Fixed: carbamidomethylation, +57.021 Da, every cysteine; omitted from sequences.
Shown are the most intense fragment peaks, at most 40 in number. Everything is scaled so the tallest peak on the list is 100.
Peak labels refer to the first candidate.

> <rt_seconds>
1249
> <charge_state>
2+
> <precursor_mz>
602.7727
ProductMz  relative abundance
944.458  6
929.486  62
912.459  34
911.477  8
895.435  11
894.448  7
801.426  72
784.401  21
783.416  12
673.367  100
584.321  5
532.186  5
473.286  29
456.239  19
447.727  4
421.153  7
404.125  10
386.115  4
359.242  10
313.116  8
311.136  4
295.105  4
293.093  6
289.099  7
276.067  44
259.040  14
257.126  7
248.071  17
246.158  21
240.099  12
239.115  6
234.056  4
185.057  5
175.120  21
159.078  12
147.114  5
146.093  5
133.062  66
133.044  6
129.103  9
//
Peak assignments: imm C(cam) at 133.044, y(1) at 175.120, y(2) at 246.158, a(2) at 248.071, int QQ at 257.126, b(2) at 276.067, int CQ at 289.099, y(3) at 359.242, b(3)-H2O at 386.115, b(3) at 404.125, y(8)-H2O++ at 456.239, y(4) at 473.286, b(4) at 532.186, y(5)-H2O at 584.321, y(6) at 673.367, y(7)-H2O at 783.416, y(7)-NH3 at 784.401, y(7) at 801.426, y(8)-H2O at 911.477, y(8)-NH3 at 912.459, y(8) at 929.486
Candidate sequences: {"DCQQAENLAR": "very strong"}
Mods: only the fixed ones
Calculated mass: 1203.5302 Da
Explained intensity: 73%
From protein: Lamin-C-like (LOC113501742, A0A7E5WDM1)
Species: Trichoplusia ni
Residues the ladder does not order: D1-C2, A5-E6

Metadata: Source organism: Trichoplusia ni. Human UBR4/KCMF1/CALM1 E4 ubiquitin ligase complexes (wild type and deletions of the KCMF1 ZZ-DZB domain, the UBR4 BS2 domain or the UBR4 UBL domain) were purified from insect cells. LC-MS identified insect proteins that copurify with the complexes, looking for proteins lost on domain deletion. Digests with three proteases were used to map the native N-termini of the copurified proteins. Each run is a combined search result covering several complex variants. Complexes overexpressed in High Five cells, purified by HisTrap and size-exclusion chromatography; in-solution urea denaturation, DTT/IAA, digestion with trypsin, LysC or AspN (semi-specific N-terminal search); Orbitrap Exploris 480. Sample conditions: strain: High Five cells; material: purified recombinant human UBR4/KCMF1/CALM1 complex with copurified insect proteins; extract: HisTrap affinity and size-exclusion purification. The digesting enzyme was trypsin. Instrument and fragmentation method: Orbitrap Exploris 480, HCD.